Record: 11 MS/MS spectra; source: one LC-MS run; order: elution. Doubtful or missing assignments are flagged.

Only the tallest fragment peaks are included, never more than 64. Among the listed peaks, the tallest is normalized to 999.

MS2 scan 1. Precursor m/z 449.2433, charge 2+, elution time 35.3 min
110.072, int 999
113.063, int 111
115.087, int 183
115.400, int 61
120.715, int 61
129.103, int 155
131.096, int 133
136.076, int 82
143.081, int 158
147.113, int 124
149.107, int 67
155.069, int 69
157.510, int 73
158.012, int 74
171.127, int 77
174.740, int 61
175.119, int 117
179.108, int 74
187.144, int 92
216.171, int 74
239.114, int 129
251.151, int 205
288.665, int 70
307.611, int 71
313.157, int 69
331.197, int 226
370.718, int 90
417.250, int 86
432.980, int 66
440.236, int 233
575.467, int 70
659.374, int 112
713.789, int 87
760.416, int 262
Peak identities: y1 at 175.119, y3 at 417.250, y5 at 659.374, y6 at 760.416, b2 at 239.114, b5-H2O(2+) at 288.665, prec-H2O(2+) at 440.236, Imm-H at 110.072
Peptide: HTELIER, about even, 45%

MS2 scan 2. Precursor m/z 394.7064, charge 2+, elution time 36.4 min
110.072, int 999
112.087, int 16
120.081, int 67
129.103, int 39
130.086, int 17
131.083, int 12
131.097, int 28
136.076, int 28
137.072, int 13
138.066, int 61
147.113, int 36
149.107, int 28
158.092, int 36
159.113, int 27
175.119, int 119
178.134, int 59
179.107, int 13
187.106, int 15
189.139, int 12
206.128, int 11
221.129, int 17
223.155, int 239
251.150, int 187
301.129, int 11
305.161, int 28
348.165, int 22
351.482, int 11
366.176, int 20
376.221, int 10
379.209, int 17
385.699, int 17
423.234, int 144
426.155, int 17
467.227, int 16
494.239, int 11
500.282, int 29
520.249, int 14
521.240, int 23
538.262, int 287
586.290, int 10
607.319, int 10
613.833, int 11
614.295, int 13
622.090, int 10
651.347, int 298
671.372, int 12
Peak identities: nothing assigned
Peptide: unknown

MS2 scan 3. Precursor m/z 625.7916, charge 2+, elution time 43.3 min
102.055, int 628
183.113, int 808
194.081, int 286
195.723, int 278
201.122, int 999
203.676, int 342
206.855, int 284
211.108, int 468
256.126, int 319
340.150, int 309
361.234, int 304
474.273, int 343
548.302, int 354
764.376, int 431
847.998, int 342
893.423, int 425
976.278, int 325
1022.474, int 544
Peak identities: y6 at 548.302, y8 at 764.376, y9 at 893.423, y10 at 1022.474, b2-H2O at 211.108, b3-H2O at 340.150, a1 at 102.055, a2 at 201.122
Peptide: EVEESEGSGSLK, highly likely, 90%
Modified residues: none
Chemical formula: C50H83N13O24
Mass error: +1.0 ppm
Share of listed intensity explained: 53%

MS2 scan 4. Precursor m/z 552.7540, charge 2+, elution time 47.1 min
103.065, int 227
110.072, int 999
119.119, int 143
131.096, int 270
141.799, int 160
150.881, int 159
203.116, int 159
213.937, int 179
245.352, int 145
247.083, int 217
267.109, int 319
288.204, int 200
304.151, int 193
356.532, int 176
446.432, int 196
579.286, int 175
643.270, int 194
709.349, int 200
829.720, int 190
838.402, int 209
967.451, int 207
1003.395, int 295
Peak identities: y2 at 288.204, y5 at 709.349, y6 at 838.402, y7 at 967.451, b2 at 267.109, Imm-H at 110.072
Peptide: HEEYEELR, more likely than not, 80%

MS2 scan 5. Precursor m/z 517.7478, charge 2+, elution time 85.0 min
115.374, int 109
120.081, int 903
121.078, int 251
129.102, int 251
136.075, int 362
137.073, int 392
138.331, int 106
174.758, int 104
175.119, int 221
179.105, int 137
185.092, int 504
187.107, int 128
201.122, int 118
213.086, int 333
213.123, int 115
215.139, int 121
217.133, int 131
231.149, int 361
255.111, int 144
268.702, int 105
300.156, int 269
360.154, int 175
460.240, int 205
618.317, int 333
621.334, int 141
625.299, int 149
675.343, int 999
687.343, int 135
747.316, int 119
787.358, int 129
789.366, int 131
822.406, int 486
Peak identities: y1 at 175.119, y6 at 618.317, y7 at 675.343, y8 at 822.406, y9(2+) at 460.240, b2 at 213.086, b3 at 360.154, a2 at 185.092, int(TV) at 201.122, Imm-F at 120.081
Peptide: DPFGGTVGER, more likely than not, 80%

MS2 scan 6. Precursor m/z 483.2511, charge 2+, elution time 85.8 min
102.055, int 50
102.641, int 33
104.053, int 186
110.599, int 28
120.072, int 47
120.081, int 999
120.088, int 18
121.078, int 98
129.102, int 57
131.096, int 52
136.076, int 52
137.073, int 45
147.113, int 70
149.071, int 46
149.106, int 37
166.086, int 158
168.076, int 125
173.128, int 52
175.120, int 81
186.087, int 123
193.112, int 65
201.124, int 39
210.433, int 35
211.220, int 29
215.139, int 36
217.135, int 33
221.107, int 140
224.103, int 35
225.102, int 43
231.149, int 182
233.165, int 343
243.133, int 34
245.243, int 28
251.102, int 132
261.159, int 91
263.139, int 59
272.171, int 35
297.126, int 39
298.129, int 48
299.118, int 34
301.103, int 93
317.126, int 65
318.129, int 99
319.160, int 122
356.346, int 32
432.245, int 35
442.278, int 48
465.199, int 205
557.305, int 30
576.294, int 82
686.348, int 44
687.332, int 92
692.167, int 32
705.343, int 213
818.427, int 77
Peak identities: y1 at 147.113, y3 at 319.160, y4 at 432.245, y6 at 576.294, y7 at 705.343, y8 at 818.427, b2 at 261.159, y1-H2O at 129.102, y7-H2O at 687.332, b7-H2O at 686.348, a2 at 233.165, int(SI-CO) at 173.128, int(SI) at 201.124, int(LE-CO) at 215.139, int(LE) at 243.133, Imm-E at 102.055, Imm-F at 120.081
Peptide: FLEGSIGDK, highly likely, 90%
Modified residues: none
Chemical formula: C43H68N10O15
Mass error: +1.1 ppm
Share of listed intensity explained: 48%

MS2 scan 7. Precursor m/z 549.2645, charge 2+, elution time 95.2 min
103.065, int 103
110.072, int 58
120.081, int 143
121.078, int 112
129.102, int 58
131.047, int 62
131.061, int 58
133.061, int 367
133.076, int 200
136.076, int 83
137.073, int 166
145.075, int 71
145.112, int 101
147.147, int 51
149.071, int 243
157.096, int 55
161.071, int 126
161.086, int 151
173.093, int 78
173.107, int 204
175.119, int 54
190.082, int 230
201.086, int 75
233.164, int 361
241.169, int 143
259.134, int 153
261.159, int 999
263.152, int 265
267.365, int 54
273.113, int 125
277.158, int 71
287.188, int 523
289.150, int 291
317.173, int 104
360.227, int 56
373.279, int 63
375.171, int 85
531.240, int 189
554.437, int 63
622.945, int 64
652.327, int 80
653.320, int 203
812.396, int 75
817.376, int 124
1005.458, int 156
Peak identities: nothing assigned
Peptide: unidentified

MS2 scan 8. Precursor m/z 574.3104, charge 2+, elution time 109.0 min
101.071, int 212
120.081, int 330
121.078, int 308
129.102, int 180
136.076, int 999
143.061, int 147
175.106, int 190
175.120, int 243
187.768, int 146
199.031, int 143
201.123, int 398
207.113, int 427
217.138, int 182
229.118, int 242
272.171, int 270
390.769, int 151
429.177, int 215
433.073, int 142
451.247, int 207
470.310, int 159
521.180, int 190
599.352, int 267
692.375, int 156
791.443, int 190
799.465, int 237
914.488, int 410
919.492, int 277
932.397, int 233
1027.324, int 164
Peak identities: y1 at 175.120, y5 at 692.375, y6 at 791.443, y7 at 919.492, b2 at 229.118, y7-H2O(2+) at 451.247, a2 at 201.123, Imm-Q at 101.071, Imm-F at 120.081
Peptide: VEQVEQFIR, highly likely, 85%
Modified residues: none
Chemical formula: C51H82N14O16
Mass error: +2.5 ppm
Share of listed intensity explained: 30%

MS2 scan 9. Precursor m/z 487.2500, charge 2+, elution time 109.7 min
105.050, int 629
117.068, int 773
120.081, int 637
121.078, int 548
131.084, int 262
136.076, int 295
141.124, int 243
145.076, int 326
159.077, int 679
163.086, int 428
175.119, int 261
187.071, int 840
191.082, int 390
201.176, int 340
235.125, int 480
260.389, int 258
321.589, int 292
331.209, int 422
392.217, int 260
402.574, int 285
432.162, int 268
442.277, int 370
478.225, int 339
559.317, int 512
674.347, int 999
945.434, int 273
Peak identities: y1 at 175.119, y3 at 331.209, y5 at 559.317, y6 at 674.347, b2 at 187.071, a2 at 159.077
Peptide: DALDIDGVR, highly likely, 90%
Modified residues: none
Chemical formula: C40H68N12O16
Mass error: -2.2 ppm
Share of listed intensity explained: 33%

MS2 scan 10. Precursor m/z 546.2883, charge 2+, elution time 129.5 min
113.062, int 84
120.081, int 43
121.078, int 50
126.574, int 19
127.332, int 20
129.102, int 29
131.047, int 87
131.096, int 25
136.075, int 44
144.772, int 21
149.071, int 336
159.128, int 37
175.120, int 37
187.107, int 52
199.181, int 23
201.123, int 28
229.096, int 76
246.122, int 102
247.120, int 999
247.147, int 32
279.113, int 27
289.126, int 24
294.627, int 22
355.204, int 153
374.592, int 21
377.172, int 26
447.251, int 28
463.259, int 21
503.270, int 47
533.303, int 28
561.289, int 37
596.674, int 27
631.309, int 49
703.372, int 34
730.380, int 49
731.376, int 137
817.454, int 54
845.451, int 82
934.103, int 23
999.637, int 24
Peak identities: nothing assigned
Peptide: none found

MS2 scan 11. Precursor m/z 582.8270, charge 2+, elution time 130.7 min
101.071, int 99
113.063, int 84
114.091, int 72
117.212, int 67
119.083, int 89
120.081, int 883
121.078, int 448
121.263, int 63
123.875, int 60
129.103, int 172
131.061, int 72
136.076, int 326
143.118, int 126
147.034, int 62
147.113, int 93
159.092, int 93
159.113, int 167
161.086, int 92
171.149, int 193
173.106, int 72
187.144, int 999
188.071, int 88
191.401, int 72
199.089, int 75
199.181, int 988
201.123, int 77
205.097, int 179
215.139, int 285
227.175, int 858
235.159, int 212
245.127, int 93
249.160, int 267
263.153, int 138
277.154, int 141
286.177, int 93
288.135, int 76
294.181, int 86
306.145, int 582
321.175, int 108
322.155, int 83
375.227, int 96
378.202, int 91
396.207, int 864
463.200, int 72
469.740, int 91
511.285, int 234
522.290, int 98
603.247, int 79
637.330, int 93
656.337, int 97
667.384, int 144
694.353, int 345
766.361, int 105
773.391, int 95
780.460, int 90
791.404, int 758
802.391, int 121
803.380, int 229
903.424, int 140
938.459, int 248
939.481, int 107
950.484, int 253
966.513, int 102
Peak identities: y1 at 147.113, y2 at 294.181, y6 at 637.330, y7 at 694.353, y8 at 791.404, y8(2+) at 396.207, y9(2+) at 469.740, b2 at 227.175, y1-H2O at 129.103, y2-NH3 at 277.154, y8-H2O at 773.391, a2 at 199.181, int(FP) at 245.127, Imm-Q at 101.071, Imm-F at 120.081
Peptide: LIFPGGGTQFK, highly likely, 95%
Modified residues: none
Chemical formula: C56H85N13O14
Mass error: +4.8 ppm
Share of listed intensity explained: 42%

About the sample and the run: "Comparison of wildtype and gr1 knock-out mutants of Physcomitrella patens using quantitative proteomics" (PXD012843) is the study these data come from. Organism(s): Physcomitrium patens. Sample details: material: protonema; treatment: low light; mixed genotypes: wild type background (plastid roGFP2 sensor line) and gr1 knockout. Digestion of the proteins employed trypsin. Fragment spectra were generated by HCD and measured on Q Exactive.